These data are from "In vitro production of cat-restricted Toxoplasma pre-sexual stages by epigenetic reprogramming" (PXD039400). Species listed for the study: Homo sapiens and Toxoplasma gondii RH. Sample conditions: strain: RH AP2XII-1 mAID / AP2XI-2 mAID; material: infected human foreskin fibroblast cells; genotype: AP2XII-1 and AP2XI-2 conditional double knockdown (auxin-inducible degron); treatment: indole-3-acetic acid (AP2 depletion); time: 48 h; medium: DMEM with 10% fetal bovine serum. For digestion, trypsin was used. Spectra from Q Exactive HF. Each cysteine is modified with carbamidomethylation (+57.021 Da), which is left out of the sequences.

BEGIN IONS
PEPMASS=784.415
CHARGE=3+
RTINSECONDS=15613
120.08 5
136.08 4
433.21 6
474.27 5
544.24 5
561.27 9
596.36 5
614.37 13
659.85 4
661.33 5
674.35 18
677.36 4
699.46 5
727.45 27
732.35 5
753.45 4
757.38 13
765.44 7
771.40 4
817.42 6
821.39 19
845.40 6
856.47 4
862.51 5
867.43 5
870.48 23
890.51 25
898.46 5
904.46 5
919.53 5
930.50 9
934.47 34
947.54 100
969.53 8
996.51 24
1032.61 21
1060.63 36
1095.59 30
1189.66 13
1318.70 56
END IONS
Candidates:
1. RLGVSTIYGIEEVLM(ox)IQDNGK (99%)
PTMs: oxidation on M15
Formula: C102H171N27O34S
Matched intensity: 72%
Cleavages seen: 12 of 20
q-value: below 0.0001
Observed mass: 2350.223 Da
Fragment assignments: 136.08 (Y immonium), 433.21 (y4), 474.27 (b9++), 544.24 (y5-NH3), 561.27 (y5), 596.36 (b6-H2O), 614.37 (b6), 659.85 (b12++), 674.35 (y6), 727.45 (b7), 757.38 (y7-CH4SO), 821.39 (y7), 870.48 (y8-CH4SO), 890.51 (b8), 930.50 (b9-NH3), 934.47 (y8), 947.54 (b9), 1060.63 (b10), 1189.66 (b11), 1318.70 (b12)